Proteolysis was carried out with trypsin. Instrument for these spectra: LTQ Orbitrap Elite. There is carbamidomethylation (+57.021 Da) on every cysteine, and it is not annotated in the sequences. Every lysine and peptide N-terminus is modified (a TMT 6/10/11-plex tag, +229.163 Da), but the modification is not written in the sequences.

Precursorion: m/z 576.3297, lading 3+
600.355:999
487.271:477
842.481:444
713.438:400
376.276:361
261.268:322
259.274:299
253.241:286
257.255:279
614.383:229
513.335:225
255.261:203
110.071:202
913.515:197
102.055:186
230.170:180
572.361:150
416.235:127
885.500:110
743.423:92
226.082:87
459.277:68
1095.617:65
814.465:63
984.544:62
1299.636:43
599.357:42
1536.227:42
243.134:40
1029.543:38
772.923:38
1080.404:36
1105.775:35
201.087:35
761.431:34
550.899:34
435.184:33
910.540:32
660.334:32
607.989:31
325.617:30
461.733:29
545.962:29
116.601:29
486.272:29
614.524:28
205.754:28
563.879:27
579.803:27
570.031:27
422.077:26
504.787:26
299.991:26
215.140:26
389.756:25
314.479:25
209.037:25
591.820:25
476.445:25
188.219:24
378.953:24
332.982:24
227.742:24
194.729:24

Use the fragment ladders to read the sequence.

Given a precursor m/z of 576.3297 and a charge of 3+, the neutral mass equals 1725.967 Da.

The y-ion series, read from the C-terminus, with a start of 19.018 (water plus a proton):
y1 376.276: +357.258 = K(+229.16)
y2 513.335: +137.059 = H
y3 614.383: +101.048 = T
y4 743.423: +129.040 = E
y5 814.465: +71.042 = A
y6 885.500: +71.035 = A
Beyond the last y ion, up to the whole peptide (MH+): 841.47 = an unread stretch

Starting from a proton (1.007), the b series reads from the N-terminus:
b ion 416.235: +415.228 = maybe W, or A + D, or E + G, after taking off the terminal +229.16; order not shown
b ion 487.271: +71.036 = A
b ion 600.355: +113.084 = L/I
b ion 713.438: +113.083 = L/I
b ion 842.481: +129.043 = E
b ion 913.515: +71.034 = A

These steps get as far as {415.228}ALLEAAETHK, leaving the gaps open. L = Leu or Ile.

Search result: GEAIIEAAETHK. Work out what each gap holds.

[TMT6plex]-GE weighs 415.227, for the gap of 415.228.
Whole peptide: calculated 1725.967 Da, measured 1725.967.

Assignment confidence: 99%
Labelled peaks: 376.276 y1; 513.335 y2; 614.383 y3; 743.423 y4; 814.465 y5; 885.500 y6; 416.235 b2; 487.271 b3; 600.355 b4; 713.438 b5; 842.481 b6; 913.515 b7; 459.277 a3; 572.361 a4; 201.087 internal EA; 215.140 internal IE-CO; 243.134 internal IE; 102.055 immonium E; 110.071 immonium H; 230.170 cleaved tag